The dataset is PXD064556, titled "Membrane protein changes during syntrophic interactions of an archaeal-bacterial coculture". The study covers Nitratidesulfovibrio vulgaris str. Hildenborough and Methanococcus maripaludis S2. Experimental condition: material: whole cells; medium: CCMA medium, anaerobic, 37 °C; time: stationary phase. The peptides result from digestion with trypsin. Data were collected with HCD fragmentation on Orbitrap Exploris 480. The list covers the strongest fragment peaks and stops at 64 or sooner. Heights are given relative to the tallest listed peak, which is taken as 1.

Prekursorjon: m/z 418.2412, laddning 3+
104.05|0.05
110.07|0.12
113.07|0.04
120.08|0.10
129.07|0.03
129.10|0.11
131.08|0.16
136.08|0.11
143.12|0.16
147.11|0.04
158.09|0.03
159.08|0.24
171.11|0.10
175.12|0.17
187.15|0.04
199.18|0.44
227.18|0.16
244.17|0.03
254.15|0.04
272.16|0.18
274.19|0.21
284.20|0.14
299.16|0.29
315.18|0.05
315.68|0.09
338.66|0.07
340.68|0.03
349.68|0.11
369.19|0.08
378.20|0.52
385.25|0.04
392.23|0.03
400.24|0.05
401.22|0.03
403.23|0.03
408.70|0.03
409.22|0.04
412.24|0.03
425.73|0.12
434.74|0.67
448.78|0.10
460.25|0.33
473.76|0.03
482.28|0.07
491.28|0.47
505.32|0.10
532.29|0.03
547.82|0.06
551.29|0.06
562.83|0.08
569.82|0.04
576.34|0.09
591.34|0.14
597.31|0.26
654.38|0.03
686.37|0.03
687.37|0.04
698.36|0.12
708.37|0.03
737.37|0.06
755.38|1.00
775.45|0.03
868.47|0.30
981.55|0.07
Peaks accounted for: 175.12 = y1; 274.19 = y2; 403.23 = y3; 460.25 = y4; 597.31 = y5; 299.16 = y5++; 698.36 = y6; 349.68 = y6++; 755.38 = y7; 378.20 = y7++; 868.47 = y8; 434.74 = y8++; 981.55 = y9; 491.28 = y9++; 547.82 = y10++; 576.34 = y11++; 159.08 = b2; 272.16 = b3; 385.25 = b4; 158.09 = y1-NH3; 340.68 = y6-H2O++; 737.37 = y7-H2O; 369.19 = y7-H2O++; 425.73 = y8-H2O++; 482.28 = y9-H2O++; 254.15 = b3-H2O; 775.45 = b8-H2O; 131.08 = a2; 244.17 = a3; 412.24 = precursor-H2O+++; 143.12 = int. GI-CO; 171.11 = int. GI; 199.18 = int. IL-CO; 227.18 = int. IL; 284.20 = int. GIL; 409.22 = int. IGTH; 110.07 = Imm-H
Candidates, best first:
1) TGILIGTHGEVR, 0.99
Modifications: none
Chemical formula: C54H93N17O17
Theoretical neutral mass: 1251.6935 Da
Precursor mass error: +6.6 ppm
Bond coverage: 11 of 11
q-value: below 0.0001
Protein match: K Homology domain-containing protein (MMP0605, Q6LZL9)
Residues: 15-26
Species: Methanococcus maripaludis